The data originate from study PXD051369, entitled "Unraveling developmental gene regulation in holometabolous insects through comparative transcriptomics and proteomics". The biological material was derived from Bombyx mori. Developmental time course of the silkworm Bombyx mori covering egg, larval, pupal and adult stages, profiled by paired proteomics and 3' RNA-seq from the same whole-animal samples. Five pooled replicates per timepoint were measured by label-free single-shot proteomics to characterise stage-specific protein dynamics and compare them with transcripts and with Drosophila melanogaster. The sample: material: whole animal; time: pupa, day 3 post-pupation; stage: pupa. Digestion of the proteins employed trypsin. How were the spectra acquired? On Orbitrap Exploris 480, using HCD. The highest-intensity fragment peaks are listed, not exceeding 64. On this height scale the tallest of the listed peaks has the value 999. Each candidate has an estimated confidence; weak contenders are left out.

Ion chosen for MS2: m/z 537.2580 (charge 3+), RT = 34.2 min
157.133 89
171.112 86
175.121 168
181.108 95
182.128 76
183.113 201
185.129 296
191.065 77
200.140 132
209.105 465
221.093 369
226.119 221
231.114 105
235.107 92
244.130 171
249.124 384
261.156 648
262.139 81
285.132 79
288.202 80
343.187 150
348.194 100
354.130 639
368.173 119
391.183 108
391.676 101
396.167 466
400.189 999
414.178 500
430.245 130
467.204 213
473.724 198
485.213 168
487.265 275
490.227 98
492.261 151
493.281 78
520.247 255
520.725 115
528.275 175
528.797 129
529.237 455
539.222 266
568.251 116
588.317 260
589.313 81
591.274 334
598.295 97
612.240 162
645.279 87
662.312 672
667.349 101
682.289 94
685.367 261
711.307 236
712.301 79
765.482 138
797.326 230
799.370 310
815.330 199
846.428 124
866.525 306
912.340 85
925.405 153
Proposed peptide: SASNHDVVDPTGPGTR [very likely, 90%]
Elemental formula: C65H104N22O26
Error: +1.8 ppm
Intensity explained: 14%
Protein match: Cdc2-related kinase (692764, O17508)
Location: 8-23
Protein's organism: Bombyx mori
Observed mass: 1608.752 Da
Stretches of unproven order: S1-D6, V8-D9, P13-T15
What each peak is: y1 = 175.121 | y7²⁺ = 343.187 | y4 = 430.245 | y5 = 487.265 | y6 = 588.317 | b6 = 612.240 | y7-H2O = 667.349 | y7 = 685.367 | b7 = 711.307 | b9 = 925.405